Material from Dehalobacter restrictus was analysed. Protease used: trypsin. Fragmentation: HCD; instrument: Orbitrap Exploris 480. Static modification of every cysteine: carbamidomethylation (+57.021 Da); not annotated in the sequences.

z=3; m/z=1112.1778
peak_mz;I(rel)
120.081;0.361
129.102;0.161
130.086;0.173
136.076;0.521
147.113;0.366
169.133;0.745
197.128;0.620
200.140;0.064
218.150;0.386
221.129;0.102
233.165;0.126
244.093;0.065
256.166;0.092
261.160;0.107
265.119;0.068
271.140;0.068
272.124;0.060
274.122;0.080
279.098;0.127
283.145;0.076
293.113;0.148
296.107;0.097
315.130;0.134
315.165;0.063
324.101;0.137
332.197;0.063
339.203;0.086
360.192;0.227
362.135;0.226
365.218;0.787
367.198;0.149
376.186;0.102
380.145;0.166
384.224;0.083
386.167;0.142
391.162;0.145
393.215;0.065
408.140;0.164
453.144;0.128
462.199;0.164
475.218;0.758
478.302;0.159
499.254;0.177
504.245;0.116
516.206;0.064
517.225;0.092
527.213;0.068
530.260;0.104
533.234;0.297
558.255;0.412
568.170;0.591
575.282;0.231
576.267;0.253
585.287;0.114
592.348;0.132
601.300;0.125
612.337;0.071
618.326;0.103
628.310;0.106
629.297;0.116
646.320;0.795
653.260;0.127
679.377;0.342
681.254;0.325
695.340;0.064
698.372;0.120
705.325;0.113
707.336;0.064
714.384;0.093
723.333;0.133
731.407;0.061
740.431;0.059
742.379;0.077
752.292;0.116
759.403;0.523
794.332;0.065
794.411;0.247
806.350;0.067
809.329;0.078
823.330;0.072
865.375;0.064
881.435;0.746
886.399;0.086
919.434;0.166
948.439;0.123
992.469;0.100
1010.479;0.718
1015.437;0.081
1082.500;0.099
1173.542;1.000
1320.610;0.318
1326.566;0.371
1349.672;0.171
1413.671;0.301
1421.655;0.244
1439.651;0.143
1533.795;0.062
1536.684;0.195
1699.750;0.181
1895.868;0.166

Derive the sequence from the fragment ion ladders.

Precursor m/z = 1112.1778, charge = 3+, neutral mass = 3333.512 Da.

Series: y; read from: C-terminus; start: water plus a proton (19.018):
y1 147.113: +128.095 = K
y2 218.150: +71.037 = A
y3 365.218: +147.068 = F
y4 478.302: +113.084 = L/I
y5 592.348: +114.046 = N
y6 679.377: +87.029 = S
y7 794.411: +115.034 = D
y8 881.435: +87.024 = S
y9 1010.479: +129.044 = E
y10 1173.542: +163.063 = Y
y11 1320.610: +147.068 = F
y12 1421.655: +101.045 = T
y14 1699.750: +278.095 = a gap, perhaps D + Y, or F + M, or M + M(+15.99)
y16 1895.868: +196.118 = a gap, perhaps P + V
Beyond the last y ion, up to the whole peptide (MH+): 1438.65 = a stretch of undetermined residues

b ladder, read from the N-terminal end, beginning with a proton (1.007):
b2 261.160: +260.153 = a gap, perhaps F + L/I
b3 376.186: +115.026 = D
b4 504.245: +128.059 = Q
b5 575.282: +71.037 = A
b6 646.320: +71.038 = A
b7 759.403: +113.083 = L/I
b8 919.434: +160.031 = C(+57.02)
b9 1082.500: +163.066 = Y
b11 1326.566: +244.066 = a gap, perhaps D + E
b12 1439.651: +113.085 = L/I

Partial sequence: {260.153}DQAALCY{244.066}L{196.118}{278.095}TFYESDSNLFAK. Mass does not tell L from I, so L stands for either.

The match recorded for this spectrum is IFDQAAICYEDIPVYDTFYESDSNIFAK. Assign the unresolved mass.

260.153 Da is IF, whose residues add up to 260.152.
244.066 Da is ED, whose residues add up to 244.070.
196.118 Da is PV, whose residues add up to 196.121.
278.095 Da is YD, whose residues add up to 278.090.
Peptide mass: 3333.506 Da (calculated).

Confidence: 99%
Fragment assignments:
  147.113 y1 +K
  218.150 y2 +A
  365.218 y3 +F
  478.302 y4 +I
  592.348 y5 +N
  679.377 y6 +S
  794.411 y7 +D
  881.435 y8 +S
  1010.479 y9 +E
  1173.542 y10 +Y
  1320.610 y11 +F
  1421.655 y12 +T
  1699.750 y14 +YD
  1895.868 y16 +PV
  948.439 y16++
  261.160 b2 +IF
  376.186 b3 +D
  504.245 b4 +Q
  575.282 b5 +A
  646.320 b6 +A
  759.403 b7 +I
  919.434 b8 +C
  1082.500 b9 +Y
  1326.566 b11 +ED
  1439.651 b12 +I
  129.102 y1-H2O
  130.086 y1-NH3
  200.140 y2-H2O
  992.469 y9-H2O
  558.255 b5-NH3
  628.310 b6-H2O
  629.297 b6-NH3
  742.379 b7-NH3
  233.165 a2
  618.326 a6
  731.407 a7
  169.133 internal-PV-CO
  197.128 internal-PV
  244.093 internal-DQ
  256.166 internal-AAI
  265.119 internal-YE-CO
  271.140 internal-QAA
  274.122 internal-IC
  279.098 internal-YD
  293.113 internal-YE
  296.107 internal-CY-CO
  315.130 internal-DQA
  315.165 internal-SNI
  324.101 internal-CY
  332.197 internal-IFA
  360.192 internal-PVY
  362.135 internal-YDT-H2O
  380.145 internal-YDT
  384.224 internal-QAAI
  386.167 internal-DQAA
  391.162 internal-FDQ
  408.140 internal-YED
  453.144 internal-CYE
  462.199 internal-FDQA
  475.218 internal-PVYD
  527.213 internal-YDTF
  568.170 internal-CYED
  576.267 internal-PVYDT
  723.333 internal-PVYDTF
  120.081 immonium F
  136.076 immonium Y
Probably co-isolated: EAALAELLPM[+15.9949]QEGDFYGILK, 2+, precursor 1112.56. Ions: b3 272.124, b6 585.287, b7 698.372, y6 740.431, y12 1413.671